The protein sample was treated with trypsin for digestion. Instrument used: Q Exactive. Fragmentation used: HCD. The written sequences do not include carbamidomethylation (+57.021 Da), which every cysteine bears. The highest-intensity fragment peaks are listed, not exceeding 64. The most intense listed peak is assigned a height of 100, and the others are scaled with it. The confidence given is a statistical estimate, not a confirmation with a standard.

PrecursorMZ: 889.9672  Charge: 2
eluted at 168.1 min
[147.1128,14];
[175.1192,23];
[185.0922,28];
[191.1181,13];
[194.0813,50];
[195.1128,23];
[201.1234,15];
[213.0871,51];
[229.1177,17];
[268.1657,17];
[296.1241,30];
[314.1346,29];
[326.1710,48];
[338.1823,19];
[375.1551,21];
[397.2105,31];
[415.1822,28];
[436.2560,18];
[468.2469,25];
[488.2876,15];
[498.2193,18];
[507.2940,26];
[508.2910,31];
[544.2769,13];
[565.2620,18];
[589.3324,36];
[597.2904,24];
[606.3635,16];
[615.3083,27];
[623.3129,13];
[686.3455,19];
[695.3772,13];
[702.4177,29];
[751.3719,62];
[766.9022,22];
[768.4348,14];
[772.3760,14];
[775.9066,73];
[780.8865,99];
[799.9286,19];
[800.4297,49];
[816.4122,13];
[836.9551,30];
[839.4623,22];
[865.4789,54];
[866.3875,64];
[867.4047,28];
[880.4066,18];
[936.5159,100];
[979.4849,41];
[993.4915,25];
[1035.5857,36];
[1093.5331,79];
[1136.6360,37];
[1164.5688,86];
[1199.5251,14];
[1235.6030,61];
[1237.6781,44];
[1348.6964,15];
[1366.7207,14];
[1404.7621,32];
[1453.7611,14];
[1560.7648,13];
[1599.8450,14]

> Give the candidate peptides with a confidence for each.
IDPSETTVAYITGNGLK
Conf.: 99%
Alternatives: none in contention

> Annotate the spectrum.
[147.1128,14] y1;
[175.1192,23] ?;
[185.0922,28] ?;
[191.1181,13] ?;
[194.0813,50] ?;
[195.1128,23] ?;
[201.1234,15] a2;
[213.0871,51] ?;
[229.1177,17] b2;
[268.1657,17] ?;
[296.1241,30] PSE-H2O internal;
[314.1346,29] PSE internal;
[326.1710,48] b3;
[338.1823,19] ?;
[375.1551,21] ?;
[397.2105,31] ?;
[415.1822,28] PSET internal;
[436.2560,18] ?;
[468.2469,25] ?;
[488.2876,15] y5;
[498.2193,18] ?;
[507.2940,26] ?;
[508.2910,31] ?;
[544.2769,13] ?;
[565.2620,18] ?;
[589.3324,36] y6;
[597.2904,24] ?;
[606.3635,16] ?;
[615.3083,27] ?;
[623.3129,13] ?;
[686.3455,19] ?;
[695.3772,13] ?;
[702.4177,29] y7;
[751.3719,62] ?;
[766.9022,22] y15-H2O 2+;
[768.4348,14] ?;
[772.3760,14] ?;
[775.9066,73] y15 2+;
[780.8865,99] ?;
[799.9286,19] ?;
[800.4297,49] ?;
[816.4122,13] ?;
[836.9551,30] ?;
[839.4623,22] ?;
[865.4789,54] y8;
[866.3875,64] ?;
[867.4047,28] ?;
[880.4066,18] ?;
[936.5159,100] y9;
[979.4849,41] ?;
[993.4915,25] ?;
[1035.5857,36] y10;
[1093.5331,79] ?;
[1136.6360,37] y11;
[1164.5688,86] ?;
[1199.5251,14] ?;
[1235.6030,61] ?;
[1237.6781,44] y12;
[1348.6964,15] ?;
[1366.7207,14] y13;
[1404.7621,32] ?;
[1453.7611,14] y14;
[1560.7648,13] ?;
[1599.8450,14] ?

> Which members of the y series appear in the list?
y1, y5, y6, y7, y8, y9, y10, y11, y12, y13, y14 and y15.

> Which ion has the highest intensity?
The peak at m/z 936.5159 is the ion y9, which here means the last 9 residues (AYITGNGLK), charge 1+.

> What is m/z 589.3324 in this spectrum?
mz=589.3324; ion=y6; description=the last 6 residues (TGNGLK), charge 1+

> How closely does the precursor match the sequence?
Theoretical m/z = 889.9622, thus error = +5.6 ppm.